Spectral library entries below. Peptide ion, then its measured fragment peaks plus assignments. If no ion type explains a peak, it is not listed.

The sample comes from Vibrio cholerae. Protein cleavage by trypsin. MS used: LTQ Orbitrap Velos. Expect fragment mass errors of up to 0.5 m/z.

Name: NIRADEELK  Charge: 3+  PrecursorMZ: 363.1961
200.1 16 a2
260.1 13 y2
343.6 58 y6-H2O^2
414.6 12 b7^2
421.8 36 y7-H2O^2
430.8 100 y7^2
487.4 26 y8^2
518.2 5 y4
Posterior probability: 0.99

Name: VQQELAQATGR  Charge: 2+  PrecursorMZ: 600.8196
211.1 7 b2-NH3
228.0 26 b2
232.0 18 y2
333.1 25 y3
356.1 12 b3
404.2 34 y4
405.3 6 y4 isotope
478.2 12 y9-H2O^2
485.2 18 b4
487.3 31 y9^2
532.2 38 y5
533.2 8 y5 isotope
551.4 16 y10^2
580.2 12 b5-H2O
586.3 10 y6-NH3
591.9 57 p-H2O^2
669.3 24 b6
670.2 7 b6 isotope
716.3 27 y7
797.3 22 b7
798.3 6 b7 isotope
845.3 34 y8
846.3 10 y8 isotope
868.4 18 b8
869.3 7 b8 isotope
951.4 6 b9-H2O
956.4 7 y9-NH3
969.4 22 b9
970.4 10 b9 isotope
973.4 100 y9
974.4 35 y9 isotope
Posterior probability: 0.99

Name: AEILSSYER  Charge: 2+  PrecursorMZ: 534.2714
173.2 6 a2
201.0 20 b2
304.1 5 y2
314.1 35 b3
427.2 44 b4
428.2 6 b4 isotope
434.3 27 y7^2
467.2 12 y3
496.2 4 b5-H2O
514.3 16 b5
525.4 55 p-H2O^2
554.2 28 y4
555.2 5 y4 isotope
583.2 6 b6-H2O
601.5 10 b6
641.3 100 y5
642.2 24 y5 isotope
754.3 60 y6
755.3 22 y6 isotope
867.4 55 y7
868.6 19 y7 isotope
893.4 5 b8
Posterior probability: 0.99

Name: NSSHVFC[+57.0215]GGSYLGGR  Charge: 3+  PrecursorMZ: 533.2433
289.1 60 y3 or b3
402.2 60 y4
403.2 9 y4 isotope
416.6 26 b7^2
445.1 9 b8^2
463.7 11 y9^2
473.7 17 b9^2
508.3 24 b10-H2O^2
517.3 36 b10^2
565.2 27 y5
566.1 7 y5 isotope
589.8 63 b11-H2O^2
598.9 47 b11^2
652.2 10 y6
655.4 100 y12^2 or b12^2
672.2 10 b6
689.9 23 y13-H2O^2
698.8 13 y13^2
748.3 14 y8-H2O
749.4 7 y8-H2O isotope
766.3 18 y8
767.5 8 y8 isotope
Posterior probability: 0.99